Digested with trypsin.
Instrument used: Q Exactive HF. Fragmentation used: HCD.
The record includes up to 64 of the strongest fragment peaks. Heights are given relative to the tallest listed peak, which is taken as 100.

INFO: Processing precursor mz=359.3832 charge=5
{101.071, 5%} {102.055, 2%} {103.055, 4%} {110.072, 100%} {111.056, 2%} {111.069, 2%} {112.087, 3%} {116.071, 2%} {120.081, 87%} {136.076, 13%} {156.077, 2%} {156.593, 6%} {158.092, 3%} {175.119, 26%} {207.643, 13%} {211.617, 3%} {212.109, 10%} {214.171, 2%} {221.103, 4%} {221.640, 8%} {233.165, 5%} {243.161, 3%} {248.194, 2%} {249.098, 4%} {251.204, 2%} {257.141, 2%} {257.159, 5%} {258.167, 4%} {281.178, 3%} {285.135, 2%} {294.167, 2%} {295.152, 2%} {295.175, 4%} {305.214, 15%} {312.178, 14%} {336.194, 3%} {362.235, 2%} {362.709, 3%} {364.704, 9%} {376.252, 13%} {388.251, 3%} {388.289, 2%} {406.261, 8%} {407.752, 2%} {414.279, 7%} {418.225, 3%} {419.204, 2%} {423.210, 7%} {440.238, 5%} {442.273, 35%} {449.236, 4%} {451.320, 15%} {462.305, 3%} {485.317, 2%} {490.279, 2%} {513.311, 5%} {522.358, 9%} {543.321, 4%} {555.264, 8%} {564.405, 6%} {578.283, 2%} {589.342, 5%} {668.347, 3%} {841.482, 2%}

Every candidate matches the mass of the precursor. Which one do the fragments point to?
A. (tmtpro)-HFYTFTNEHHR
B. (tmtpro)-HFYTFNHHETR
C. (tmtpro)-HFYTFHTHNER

Result: A, (tmtpro)-HFYTFTNEHHR. b and y ions matched in the spectrum: 9 for A, 5 for B and 6 for C.

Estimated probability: 0.98
Peak identities: y1 = 175.119; y2 = 312.178; y2^2 = 156.593; y3 = 449.236; y4 = 578.283; b1 = 442.273; b1^2 = 221.640; b2 = 589.342; b2^2 = 295.175; y1-17 = 158.092; y2-18 = 294.167; y2-17 = 295.152; b4-18^2 = 418.225; a1 = 414.279; imm(E) = 102.055; imm(H) = 110.072; imm(R-17) = 112.087; imm(F) = 120.081; imm(Y) = 136.076; cleaved tag = 305.214